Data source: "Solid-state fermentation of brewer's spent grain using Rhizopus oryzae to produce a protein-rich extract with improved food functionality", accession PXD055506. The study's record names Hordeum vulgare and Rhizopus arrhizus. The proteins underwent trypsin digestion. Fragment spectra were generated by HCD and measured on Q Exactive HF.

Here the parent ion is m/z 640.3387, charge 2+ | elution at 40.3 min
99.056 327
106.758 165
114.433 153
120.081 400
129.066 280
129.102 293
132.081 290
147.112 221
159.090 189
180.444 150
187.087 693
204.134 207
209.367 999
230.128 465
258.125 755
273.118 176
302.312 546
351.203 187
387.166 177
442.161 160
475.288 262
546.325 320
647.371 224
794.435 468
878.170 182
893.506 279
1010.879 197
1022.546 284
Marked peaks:
F immonium 120.08
AG internal 129.07
y1-H2O 129.10
y1 147.11
W immonium 159.09
a2 230.13
b2 258.13
b3 387.17
y5 475.29
y6 546.33
y7 647.37
y8 794.44
y9 893.51
y10 1022.55
Match: AWEVFTAGTGLK [high, 99%]
Mods: none; Precursor error: +1.6 ppm; Share of listed intensity explained: 51%; Bonds covered: 7 of 11; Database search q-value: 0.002; Neutral mass: 1278.663 Da; Residues the ladder does not order: A1-W2, G8-L11